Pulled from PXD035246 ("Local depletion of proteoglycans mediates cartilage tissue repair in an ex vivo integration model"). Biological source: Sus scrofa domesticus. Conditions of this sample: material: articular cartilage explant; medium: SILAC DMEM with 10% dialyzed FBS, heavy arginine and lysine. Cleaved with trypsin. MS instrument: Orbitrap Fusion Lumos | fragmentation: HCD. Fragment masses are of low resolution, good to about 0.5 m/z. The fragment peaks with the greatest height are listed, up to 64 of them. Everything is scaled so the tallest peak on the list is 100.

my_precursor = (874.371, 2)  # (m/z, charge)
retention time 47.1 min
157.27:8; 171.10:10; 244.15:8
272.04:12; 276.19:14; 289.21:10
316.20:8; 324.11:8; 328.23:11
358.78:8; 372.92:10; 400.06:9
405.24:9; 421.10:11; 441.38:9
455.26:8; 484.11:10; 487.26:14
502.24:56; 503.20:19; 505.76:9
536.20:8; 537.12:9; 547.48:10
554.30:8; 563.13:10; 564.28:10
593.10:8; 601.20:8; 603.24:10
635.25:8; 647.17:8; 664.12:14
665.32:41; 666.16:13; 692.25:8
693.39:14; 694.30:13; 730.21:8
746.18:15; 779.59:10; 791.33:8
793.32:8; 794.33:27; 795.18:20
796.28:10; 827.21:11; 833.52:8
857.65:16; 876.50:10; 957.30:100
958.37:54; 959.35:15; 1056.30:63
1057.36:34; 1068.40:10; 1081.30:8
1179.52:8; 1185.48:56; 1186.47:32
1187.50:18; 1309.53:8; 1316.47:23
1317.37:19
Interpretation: GVDC(+57.02)MEVYEYPGYR(+10.01), 99%
Elemental formula: C70[13C]6H108N14[15N]4O25S2
Calculated mass: 1746.7257 Da
Share of listed intensity explained: 60%
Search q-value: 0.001
Precursor neutral mass: 1746.727 Da
Stretches of unproven order: G1-D3, G12-R14
Ion assignments:
* 405.24 = y3
* 502.24 = y4
* 665.32 = y5
* 794.33 = y6
* 957.30 = y7
* 1056.30 = y8
* 1185.48 = y9
* 593.10 = y9^2+
* 1316.47 = y10
* 272.04 = b3
* 563.13 = b5
* 692.25 = b6
* 791.33 = b7
* 484.11 = y4-H2O
* 647.17 = y5-H2O
* 244.15 = a3
* 664.12 = a6
* 503.20 = y4 isotope
* 666.16 = y5 isotope
* 958.37 = y7 isotope
* 1057.36 = y8 isotope
* 1186.47 = y9 isotope
* 1317.37 = y10 isotope